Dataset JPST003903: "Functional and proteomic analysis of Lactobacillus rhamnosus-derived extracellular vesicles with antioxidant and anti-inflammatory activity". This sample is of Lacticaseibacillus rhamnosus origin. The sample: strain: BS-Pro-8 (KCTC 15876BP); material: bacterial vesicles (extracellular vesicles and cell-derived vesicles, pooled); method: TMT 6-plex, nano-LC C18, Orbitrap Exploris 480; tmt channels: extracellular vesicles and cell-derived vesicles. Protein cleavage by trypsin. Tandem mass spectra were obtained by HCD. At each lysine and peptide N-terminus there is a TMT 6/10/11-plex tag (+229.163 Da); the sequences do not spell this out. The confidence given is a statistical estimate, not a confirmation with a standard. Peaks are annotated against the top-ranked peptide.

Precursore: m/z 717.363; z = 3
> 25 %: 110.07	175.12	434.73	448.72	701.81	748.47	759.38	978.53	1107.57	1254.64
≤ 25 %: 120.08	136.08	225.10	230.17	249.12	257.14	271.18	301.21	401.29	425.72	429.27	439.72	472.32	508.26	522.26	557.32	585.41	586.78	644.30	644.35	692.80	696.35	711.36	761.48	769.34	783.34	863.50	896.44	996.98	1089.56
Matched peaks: {"y1 +R": 175.12, "y3 +LL": 401.29, "y4 +A": 472.32, "y5 +I": 585.41, "y6 +Y": 748.47, "y7 +D": 863.50, "y8 +D": 978.53, "y9 +E": 1107.57, "y10 +F": 1254.64, "y11^2 +H": 696.35, "b1 +A": 301.21, "b2 +Q": 429.27, "b3 +Q": 557.32, "b4 +S": 644.35, "b5 +D": 759.38, "b6 +H": 896.44, "b6^2": 448.72, "b7^2 +F": 522.26, "b8^2 +E": 586.78, "b10^2 +DD": 701.81, "b11^2 +Y": 783.34, "y2-NH3": 271.18, "y9-H2O": 1089.56, "b6-H2O^2": 439.72, "b10-H2O^2": 692.80, "precursor-H2O^3": 711.36, "imm. H": 110.07, "imm. F": 120.08, "imm. Y": 136.08, "tag ion": 230.17}
Putative IDs:
1. AQQSDHFEDDYIALLR (tentative, 50%)
2. AQQSDHFEDDYLALLR (tentative, 50%)
Leucine and isoleucine cannot be told apart here.